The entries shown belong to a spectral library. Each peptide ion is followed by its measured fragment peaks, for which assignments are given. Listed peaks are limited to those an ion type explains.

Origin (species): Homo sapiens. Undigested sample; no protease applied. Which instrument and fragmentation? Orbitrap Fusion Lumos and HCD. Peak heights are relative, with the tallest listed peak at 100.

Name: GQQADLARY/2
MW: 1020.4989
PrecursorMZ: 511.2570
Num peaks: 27
136.076 7 imm(Y)
169.061 29 b2-NH3
172.108 3 int. QA-CO
182.081 4 y1
186.087 37 b2
200.103 4 int. QA
201.123 2 int. DL-CO
229.119 4 int. DL
257.124 2 int. QQ
297.119 9 b3-NH3
314.146 9 b3
315.130 2 int. QAD
338.182 11 y2
368.156 5 b4-NH3
385.183 3 b4
409.219 27 y3
409.711 25 y7-H2O++
418.717 2 y7++
456.257 2 int. DLAR
473.741 6 y8-H2O++
502.743 3 precursor-NH3++
522.304 35 y4
637.331 50 y5
708.368 81 y6
818.415 9 y7-H2O
819.402 20 y7-NH3
836.426 100 y7
ID confidence: 99%